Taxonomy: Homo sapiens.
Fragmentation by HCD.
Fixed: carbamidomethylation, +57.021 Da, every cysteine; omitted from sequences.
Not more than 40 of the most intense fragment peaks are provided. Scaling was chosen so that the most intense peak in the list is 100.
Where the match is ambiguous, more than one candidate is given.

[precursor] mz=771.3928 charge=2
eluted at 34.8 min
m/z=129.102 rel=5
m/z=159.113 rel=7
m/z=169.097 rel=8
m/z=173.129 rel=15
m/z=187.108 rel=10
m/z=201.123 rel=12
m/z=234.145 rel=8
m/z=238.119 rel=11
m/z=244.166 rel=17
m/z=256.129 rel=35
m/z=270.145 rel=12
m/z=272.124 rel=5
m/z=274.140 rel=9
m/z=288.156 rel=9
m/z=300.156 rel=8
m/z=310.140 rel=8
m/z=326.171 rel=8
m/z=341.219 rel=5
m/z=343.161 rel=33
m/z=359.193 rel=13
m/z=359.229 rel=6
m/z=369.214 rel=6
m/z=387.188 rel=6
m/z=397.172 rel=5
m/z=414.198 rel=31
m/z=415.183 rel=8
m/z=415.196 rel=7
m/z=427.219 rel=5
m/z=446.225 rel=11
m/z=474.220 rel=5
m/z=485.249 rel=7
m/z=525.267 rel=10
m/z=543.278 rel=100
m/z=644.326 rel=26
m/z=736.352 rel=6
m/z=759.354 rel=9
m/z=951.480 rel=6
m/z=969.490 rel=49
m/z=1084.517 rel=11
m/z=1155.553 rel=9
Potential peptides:
- VSSLADPLDTPPDSK (confidence 0.99)
Modifications: none
Mass error: +5.8 ppm
Share of listed intensity explained: 76%
Measured neutral mass: 1540.771 Da
Stretches of unproven order: V1-S2, P7-L8, P12-D13, S14-K15
Identified fragments:
* 234.145 = y(2)
* 446.225 = y(4)
* 543.278 = y(5)
* 644.326 = y(6)
* 759.354 = y(7)
* 969.490 = y(9)
* 485.249 = y(9)++
* 1084.517 = y(10)
* 1155.553 = y(11)
* 187.108 = b(2)
* 274.140 = b(3)
* 129.102 = y(1)-H2O
* 525.267 = y(5)-H2O
* 951.480 = y(9)-H2O
* 169.097 = b(2)-H2O
* 256.129 = b(3)-H2O
* 369.214 = b(4)-H2O
* 159.113 = a(2)
* 173.129 = int SL-CO
* 201.123 = int SL
* 270.145 = int SSL-H2O
* 288.156 = int SSL
* 300.156 = int LAD
* 310.140 = int PPD
* 326.171 = int DPL
* 359.193 = int SSLA
* 387.188 = int SLAD
* 397.172 = int PPDS
* 427.219 = int PLDT